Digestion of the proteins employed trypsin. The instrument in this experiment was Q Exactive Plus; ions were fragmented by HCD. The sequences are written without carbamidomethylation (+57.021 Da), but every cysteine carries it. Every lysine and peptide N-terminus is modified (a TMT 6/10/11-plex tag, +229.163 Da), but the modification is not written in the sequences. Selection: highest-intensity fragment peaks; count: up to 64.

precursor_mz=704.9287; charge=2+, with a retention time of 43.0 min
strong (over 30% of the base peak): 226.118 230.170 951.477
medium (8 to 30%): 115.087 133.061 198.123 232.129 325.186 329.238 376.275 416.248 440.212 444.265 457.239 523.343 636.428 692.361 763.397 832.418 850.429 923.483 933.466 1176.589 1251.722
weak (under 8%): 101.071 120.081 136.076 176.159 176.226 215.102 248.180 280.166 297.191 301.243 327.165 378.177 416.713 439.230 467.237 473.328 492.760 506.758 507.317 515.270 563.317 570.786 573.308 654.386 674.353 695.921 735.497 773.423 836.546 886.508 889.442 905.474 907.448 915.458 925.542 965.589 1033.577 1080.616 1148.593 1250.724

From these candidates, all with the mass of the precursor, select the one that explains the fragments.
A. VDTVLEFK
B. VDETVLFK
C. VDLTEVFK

Result: B, VDETVLFK. b and y ions matched in the spectrum: 8 for A, 14 for B and 8 for C.

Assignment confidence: confident, 99%
Assignments: F immonium 120.081; intact tag 230.170; a1 301.243; b1 329.238; y1 376.275; b2 444.265; y2 523.343; b3 573.308; y3 636.428; b4 674.353; prec-H2O^2+ 695.921; y4 735.497; b5 773.423; y5 836.546; b6 886.508; y6 965.589; b7 1033.577; y7 1080.616